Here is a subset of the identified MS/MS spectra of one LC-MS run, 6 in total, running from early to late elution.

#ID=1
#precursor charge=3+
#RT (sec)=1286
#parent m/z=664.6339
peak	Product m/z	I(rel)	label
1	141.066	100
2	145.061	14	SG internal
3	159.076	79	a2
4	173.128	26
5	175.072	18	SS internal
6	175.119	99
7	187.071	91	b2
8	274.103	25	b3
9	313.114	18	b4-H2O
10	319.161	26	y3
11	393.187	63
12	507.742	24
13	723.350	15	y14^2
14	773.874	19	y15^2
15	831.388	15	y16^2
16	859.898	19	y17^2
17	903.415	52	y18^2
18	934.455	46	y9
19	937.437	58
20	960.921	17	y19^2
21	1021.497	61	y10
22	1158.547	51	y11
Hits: {"ADSGDTSSIHSSANNTKGDK": "99%"}

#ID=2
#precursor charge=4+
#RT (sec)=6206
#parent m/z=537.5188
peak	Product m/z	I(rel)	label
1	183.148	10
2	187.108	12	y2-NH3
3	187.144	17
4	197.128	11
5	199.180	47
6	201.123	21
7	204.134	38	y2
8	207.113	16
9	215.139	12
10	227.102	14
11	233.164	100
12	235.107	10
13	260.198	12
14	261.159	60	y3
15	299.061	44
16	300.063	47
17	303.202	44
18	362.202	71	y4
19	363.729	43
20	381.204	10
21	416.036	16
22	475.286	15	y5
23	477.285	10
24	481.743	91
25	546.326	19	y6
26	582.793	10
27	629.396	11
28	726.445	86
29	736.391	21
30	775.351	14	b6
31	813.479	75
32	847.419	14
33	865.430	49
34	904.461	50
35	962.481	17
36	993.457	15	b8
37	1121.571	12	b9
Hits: {"YWRDPGAFKEYSTAITGGK": "90%"}

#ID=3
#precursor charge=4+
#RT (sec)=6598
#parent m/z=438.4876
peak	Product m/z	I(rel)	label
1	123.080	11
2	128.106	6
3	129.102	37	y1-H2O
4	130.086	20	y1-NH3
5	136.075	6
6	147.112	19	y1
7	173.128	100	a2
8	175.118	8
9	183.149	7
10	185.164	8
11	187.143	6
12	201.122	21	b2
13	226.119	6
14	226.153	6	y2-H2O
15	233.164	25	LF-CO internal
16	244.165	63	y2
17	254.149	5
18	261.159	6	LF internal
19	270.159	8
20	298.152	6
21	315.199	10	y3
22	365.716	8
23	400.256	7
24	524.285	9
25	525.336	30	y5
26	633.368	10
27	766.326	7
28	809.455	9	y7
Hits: {"TVLFDTHQHFPLAPK": "90%"}

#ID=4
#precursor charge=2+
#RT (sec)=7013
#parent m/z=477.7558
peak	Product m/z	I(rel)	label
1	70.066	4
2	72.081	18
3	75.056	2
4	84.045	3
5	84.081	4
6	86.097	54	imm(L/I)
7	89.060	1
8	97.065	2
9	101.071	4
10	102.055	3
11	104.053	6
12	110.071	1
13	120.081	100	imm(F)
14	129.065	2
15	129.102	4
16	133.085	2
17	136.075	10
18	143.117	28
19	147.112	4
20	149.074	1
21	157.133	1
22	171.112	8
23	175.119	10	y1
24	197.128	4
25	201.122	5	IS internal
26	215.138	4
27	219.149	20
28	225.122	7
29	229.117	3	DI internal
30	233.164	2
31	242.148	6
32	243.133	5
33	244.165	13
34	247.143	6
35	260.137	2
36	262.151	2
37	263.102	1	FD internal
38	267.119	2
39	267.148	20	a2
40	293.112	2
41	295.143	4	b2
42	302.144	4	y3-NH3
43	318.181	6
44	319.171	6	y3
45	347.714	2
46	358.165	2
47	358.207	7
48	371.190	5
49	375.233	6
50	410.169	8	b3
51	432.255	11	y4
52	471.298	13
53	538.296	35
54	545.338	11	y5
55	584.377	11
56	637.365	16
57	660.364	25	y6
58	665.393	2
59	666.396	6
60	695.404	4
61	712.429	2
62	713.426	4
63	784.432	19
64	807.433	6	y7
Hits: {"FFDIISGR": "99%"}
Likely co-fragmented peptide: GIFVYLSR [z=2] - b2 171.112, y2 262.151, b3 318.181, y3 375.233, y4 538.296, y5 637.365, y6 784.432

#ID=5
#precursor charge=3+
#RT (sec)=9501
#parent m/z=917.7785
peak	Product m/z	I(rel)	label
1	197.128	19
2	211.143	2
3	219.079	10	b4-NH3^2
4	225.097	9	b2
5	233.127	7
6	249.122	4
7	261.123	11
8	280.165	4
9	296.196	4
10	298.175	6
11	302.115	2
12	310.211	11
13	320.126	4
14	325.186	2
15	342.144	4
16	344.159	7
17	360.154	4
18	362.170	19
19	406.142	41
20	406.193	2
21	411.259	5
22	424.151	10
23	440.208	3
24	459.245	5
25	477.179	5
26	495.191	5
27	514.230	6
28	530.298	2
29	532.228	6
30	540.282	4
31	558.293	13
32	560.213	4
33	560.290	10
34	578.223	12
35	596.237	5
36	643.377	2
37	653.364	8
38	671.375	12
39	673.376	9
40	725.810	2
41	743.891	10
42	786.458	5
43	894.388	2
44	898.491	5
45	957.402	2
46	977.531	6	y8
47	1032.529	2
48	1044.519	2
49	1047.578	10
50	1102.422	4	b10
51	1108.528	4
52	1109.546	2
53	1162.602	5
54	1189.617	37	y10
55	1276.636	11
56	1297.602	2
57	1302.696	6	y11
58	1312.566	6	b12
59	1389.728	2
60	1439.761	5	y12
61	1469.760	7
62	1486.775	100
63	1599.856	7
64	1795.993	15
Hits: {"SHDNNEFGSNPLHLPDILETFAQR": "90%"}
Likely co-fragmented peptide: EFM[Oxidation]ATPYTPVIPINDNFIITHFR [z=3] - b3 424.151, y3 459.245, b4 495.191, y4 560.290, b5 596.237, y5 673.376, y6 786.458, b8 957.402, y9 1162.602, y10 1276.636, y11 1389.728, y12 1486.775, y13 1599.856

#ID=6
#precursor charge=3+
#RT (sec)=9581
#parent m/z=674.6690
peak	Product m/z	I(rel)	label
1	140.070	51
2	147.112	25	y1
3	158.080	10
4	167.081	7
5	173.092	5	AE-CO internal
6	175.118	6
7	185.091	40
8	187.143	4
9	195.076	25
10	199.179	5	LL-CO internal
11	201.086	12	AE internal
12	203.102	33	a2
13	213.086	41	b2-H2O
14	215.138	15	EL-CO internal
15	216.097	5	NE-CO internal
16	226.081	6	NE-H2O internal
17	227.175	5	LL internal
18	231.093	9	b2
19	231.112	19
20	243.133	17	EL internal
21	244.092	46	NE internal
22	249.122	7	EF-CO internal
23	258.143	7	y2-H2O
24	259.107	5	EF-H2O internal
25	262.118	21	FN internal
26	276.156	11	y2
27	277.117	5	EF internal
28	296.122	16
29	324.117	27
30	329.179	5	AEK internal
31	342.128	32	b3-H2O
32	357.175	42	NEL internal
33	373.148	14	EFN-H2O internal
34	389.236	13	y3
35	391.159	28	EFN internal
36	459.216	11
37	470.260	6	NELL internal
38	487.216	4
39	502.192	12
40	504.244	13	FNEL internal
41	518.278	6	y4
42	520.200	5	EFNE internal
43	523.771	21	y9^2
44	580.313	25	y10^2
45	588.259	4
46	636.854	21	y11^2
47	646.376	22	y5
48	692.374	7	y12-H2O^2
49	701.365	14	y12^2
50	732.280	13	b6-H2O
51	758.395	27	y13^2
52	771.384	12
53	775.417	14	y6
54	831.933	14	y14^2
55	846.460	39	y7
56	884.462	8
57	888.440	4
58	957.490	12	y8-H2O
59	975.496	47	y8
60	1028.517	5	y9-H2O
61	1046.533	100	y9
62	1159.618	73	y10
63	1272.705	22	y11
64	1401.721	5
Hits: {"ETEFNELLAEAEKELEK": "99%"}

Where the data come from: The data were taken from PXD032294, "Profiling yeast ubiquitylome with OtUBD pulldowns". The sample is from Saccharomyces cerevisiae. Sample details: material: whole cell lysate, affinity pulldown eluate; medium: YPD; time: mid-exponential phase. The protein sample was treated with trypsin for digestion. Which instrument? Q Exactive.